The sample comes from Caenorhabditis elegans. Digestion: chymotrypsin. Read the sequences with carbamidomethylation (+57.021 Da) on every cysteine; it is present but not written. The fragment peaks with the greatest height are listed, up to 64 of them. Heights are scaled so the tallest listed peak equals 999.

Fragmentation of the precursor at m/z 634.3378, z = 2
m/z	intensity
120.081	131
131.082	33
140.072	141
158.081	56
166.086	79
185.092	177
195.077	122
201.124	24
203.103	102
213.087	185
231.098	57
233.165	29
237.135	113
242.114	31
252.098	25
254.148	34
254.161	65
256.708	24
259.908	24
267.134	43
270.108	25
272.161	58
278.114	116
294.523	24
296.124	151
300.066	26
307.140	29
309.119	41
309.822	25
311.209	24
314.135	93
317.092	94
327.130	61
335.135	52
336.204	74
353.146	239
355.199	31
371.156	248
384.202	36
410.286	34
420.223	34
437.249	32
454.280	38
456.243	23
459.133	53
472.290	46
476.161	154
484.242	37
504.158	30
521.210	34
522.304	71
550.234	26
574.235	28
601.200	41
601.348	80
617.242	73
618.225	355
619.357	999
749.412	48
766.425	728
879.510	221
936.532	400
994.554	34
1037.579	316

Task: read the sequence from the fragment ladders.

A neutral mass of 1266.661 Da follows from the precursor at m/z 634.3378 with charge 2+.

The y ions, taken from the C-terminus, build up from water plus a proton (19.018):
y1 166.086: +147.068 = F
y2 267.134: +101.048 = T
y4 522.304: +255.170 = a gap, perhaps R + V
y5 619.357: +97.053 = P
y6 766.425: +147.068 = F
y7 879.510: +113.085 = L/I
y8 936.532: +57.022 = G
y9 1037.579: +101.047 = T
From: last y ion; to: whole peptide (MH+); difference: 230.09 = a gap, perhaps E + T, or M + V

From these steps alone: (230.09 Da)TGLFP(255.170 Da)TF. Read L as L or I.

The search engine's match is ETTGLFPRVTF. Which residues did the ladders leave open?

- ET: calculated 230.090, observed 230.09
- RV: calculated 255.170, observed 255.170
Whole peptide: calculated 1266.661 Da, measured 1266.661.

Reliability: confident
Explained peaks: 120.081 immonium F, 166.086 y1, 201.124 internal VT, 203.103 a2, 213.087 b2-H2O, 231.098 b2, 254.148 internal TGL-H2O, 254.161 internal PR, 267.134 y2, 272.161 internal TGL, 314.135 b3-H2O, 371.156 b4-H2O, 454.280 internal PRVT, 484.242 b5-H2O, 522.304 y4, 601.348 y5-H2O, 619.357 y5, 766.425 y6, 879.510 y7, 936.532 y8, 1037.579 y9